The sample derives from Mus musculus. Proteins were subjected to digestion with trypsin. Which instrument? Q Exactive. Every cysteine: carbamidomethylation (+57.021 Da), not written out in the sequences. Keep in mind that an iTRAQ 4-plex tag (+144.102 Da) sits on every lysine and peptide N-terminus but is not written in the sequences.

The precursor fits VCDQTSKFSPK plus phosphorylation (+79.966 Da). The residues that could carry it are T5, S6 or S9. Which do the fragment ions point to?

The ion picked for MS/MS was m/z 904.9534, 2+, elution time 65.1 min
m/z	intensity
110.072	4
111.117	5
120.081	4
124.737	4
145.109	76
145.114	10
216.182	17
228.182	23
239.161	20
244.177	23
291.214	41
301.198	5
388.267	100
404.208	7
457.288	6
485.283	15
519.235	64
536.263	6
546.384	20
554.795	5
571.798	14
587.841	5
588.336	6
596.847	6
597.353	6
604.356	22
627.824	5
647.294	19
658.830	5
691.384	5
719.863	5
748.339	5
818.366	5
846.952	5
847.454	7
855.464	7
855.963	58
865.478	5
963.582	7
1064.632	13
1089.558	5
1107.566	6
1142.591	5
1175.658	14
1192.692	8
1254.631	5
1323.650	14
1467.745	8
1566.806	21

The answer is S9, corresponding to VCDQTSKFS[+79.9663]PK. With the modification on S9 there is a fit to b8²⁺ at 627.824, b7 at 1107.566 and b8 at 1254.631; with it on S6 there is not. Agreement with b5 at 748.339, b7 at 1107.566 and b8 at 1254.631 is found for S9 but not for T5.

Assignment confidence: almost certain
Annotation:
  291.214 y1 +K
  388.267 y2 +P
  244.177 b1 +V
  404.208 b2 +C
  519.235 b3 +D
  647.294 b4 +Q
  748.339 b5 +T
  1107.566 b7 +SK
  1254.631 b8 +F
  627.824 b8²⁺
  457.288 y3-H3PO4
  604.356 y4-H3PO4
  963.582 y6-H3PO4
  1064.632 y7-H3PO4
  1192.692 y8-H3PO4
  596.847 y8-H3PO4²⁺
  1467.745 y10-H3PO4
  1089.558 b7-H2O
  1323.650 b9-H3PO4
  216.182 a1
  855.963 prec-H3PO4²⁺
  120.081 immonium F
  145.109 intact tag
  597.353 y8-H3PO4²⁺ iso1